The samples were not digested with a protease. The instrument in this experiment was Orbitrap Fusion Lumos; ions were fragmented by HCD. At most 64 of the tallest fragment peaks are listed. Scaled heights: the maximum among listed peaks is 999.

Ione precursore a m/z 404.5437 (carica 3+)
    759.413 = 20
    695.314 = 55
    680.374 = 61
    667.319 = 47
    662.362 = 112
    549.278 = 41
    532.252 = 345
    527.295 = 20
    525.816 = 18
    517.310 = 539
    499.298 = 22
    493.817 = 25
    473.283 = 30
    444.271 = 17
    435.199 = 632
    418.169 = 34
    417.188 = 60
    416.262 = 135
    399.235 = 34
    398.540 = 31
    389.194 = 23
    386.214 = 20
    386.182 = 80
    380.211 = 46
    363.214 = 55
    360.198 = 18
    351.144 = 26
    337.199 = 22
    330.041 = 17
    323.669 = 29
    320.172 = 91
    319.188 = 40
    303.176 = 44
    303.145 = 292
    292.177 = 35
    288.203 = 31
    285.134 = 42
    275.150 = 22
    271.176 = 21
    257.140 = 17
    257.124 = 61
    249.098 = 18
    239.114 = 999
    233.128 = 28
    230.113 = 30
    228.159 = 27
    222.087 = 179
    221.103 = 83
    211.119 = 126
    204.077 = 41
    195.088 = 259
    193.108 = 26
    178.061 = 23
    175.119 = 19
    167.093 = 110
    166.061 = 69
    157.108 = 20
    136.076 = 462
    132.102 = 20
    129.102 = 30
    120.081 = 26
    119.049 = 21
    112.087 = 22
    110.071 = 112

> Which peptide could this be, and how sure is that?
1) RYDPYTQRI | 0.99

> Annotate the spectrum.
R-NH3 immonium	112.087
y1	132.102
Y immonium	136.076
int. TQ	230.113
y2-NH3	271.176
y2	288.203
a2	292.177
b2-NH3	303.145
b2	320.172
y6-H2O++	380.211
int. TQR	386.214
parent-H2O+++	398.540
y3-NH3	399.235
y3	416.262
b3-H2O	417.188
b3-NH3	418.169
b3	435.199
y4-H2O	499.298
y4	517.310
b4	532.252
int. YTQR	549.278
y5-H2O	662.362
a5	667.319
y5	680.374
b5	695.314
y6-H2O	759.413

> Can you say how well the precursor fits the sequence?
The m/z calculates to 404.5438, so the error is -0.2 ppm.